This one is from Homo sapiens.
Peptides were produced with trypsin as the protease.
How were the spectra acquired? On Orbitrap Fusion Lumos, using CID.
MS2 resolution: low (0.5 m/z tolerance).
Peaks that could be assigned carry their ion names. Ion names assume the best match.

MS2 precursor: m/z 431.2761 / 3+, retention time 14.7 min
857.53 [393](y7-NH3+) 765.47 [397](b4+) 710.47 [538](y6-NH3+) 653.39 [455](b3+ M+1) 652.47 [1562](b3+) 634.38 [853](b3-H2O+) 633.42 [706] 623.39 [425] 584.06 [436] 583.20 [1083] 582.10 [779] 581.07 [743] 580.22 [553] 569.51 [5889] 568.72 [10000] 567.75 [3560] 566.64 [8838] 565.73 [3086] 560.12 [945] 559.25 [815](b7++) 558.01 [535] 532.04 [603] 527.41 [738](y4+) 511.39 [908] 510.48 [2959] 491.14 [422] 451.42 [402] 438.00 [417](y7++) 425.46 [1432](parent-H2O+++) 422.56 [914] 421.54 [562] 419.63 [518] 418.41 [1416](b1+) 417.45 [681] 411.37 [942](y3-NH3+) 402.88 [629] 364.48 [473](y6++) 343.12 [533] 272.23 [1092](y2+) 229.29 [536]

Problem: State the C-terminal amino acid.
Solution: Arginine, R.

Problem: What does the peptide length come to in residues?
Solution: 8 residues in total.

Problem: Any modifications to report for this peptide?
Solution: Yes, it has a TMTpro tag on the N-terminus.

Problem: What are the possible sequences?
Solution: (+304.21)-LFSIVRPR
ID confidence: 99%

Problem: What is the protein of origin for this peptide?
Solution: 5'-3' exoribonuclease 2 (XRN2, Q9H0D6), residues 88 to 95.

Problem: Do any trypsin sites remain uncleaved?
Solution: No.

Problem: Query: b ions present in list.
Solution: b1, b3, b4 and b7.